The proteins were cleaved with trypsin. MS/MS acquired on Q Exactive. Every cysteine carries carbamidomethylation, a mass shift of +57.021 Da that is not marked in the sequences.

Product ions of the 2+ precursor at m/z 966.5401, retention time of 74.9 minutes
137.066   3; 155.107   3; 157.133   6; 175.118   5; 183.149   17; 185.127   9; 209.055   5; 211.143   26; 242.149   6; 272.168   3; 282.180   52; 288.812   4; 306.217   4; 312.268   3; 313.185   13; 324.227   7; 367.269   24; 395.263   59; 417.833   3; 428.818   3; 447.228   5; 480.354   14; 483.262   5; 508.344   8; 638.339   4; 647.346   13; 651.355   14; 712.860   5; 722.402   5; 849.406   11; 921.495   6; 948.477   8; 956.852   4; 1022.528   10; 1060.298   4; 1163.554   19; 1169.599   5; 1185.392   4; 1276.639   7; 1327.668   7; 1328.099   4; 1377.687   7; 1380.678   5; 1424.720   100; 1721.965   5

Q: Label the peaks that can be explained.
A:
175.12,y1+ +R
272.17,y2+ +P
483.26,y5+ +PGG
651.36,y7+ +PA
722.40,y8+ +A
921.50,y11+ +GAA
1022.53,y12+ +T
1169.60,y13+ +F
1327.67,y15+ +GT
1424.72,y16+ +P
712.86,y16++
211.14,b2+ +IP
324.23,b3+ +I
395.26,b4+ +A
508.34,b5+ +I
306.22,b3-H2O+
183.15,a2+
367.27,a4+
480.35,a5+
157.13,int. IA-CO
185.13,int. IA
282.18,int. PIA

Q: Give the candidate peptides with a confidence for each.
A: IPIAIPGTFTGAAAPAPGGPR (high, 90%)

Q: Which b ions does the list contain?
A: b2, b3, b4 and b5.

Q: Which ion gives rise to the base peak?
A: m/z 1424.720 is identified as y16+, representing the last 16 residues (PGTFTGAAAPAPGGPR), charge 1+.